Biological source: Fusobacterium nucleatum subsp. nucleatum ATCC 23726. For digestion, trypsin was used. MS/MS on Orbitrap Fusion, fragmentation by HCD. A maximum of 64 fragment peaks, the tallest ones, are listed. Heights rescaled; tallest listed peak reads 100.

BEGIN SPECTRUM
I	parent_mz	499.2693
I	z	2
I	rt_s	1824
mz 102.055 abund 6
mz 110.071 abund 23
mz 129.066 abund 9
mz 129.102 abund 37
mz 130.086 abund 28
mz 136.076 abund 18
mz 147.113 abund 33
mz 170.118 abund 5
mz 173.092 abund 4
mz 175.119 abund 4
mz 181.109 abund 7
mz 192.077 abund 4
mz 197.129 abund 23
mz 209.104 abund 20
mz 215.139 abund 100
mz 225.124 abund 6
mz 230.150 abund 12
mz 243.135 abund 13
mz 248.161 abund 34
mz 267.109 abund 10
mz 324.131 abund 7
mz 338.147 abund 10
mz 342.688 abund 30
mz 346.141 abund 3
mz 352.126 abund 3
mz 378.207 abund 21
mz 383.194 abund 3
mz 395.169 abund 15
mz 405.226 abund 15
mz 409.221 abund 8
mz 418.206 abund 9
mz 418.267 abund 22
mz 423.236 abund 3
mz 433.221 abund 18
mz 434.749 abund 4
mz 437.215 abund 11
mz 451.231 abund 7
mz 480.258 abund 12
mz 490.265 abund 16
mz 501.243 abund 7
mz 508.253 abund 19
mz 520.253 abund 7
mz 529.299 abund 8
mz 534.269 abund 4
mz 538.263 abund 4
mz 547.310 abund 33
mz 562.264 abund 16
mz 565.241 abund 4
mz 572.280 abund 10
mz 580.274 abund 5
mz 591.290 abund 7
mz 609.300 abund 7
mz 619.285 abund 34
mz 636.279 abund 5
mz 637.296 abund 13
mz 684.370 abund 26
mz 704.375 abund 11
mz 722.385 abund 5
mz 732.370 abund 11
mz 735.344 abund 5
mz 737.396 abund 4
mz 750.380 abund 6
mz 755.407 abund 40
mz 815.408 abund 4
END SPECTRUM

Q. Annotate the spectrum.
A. a1 = 102.055, imm H = 110.071, y1-H2O = 129.102, y1-NH3 = 130.086, y1 = 147.113, AH-CO internal = 181.109, AH internal = 209.104, a2 = 215.139, b2-H2O = 225.124, y2-H2O = 230.150, b2 = 243.135, y2 = 248.161, HE internal = 267.109, HEG internal = 324.131, AHE internal = 338.147, y6^2 = 342.688, y7^2 = 378.207, AHEG internal = 395.169, y4 = 418.267, a4 = 423.236, b4-H2O = 433.221, y8^2 = 434.749, HEGI internal = 437.215, b4 = 451.231, prec-H2O^2 = 490.265, y5-H2O = 529.299, y5 = 547.310, b5-H2O = 562.264, b5 = 580.274, a6 = 609.300, b6-H2O = 619.285, b6 = 637.296, y6 = 684.370, a7 = 722.385, b7-H2O = 732.370, y7-H2O = 737.396, b7 = 750.380, y7 = 755.407

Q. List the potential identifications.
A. EIAHEGITK
Assignment confidence: 99%

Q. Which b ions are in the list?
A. b2, b4, b5, b6 and b7.

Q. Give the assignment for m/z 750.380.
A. That's b7 at m/z 750.380, in other words the first 7 residues (EIAHEGI), charge 1+.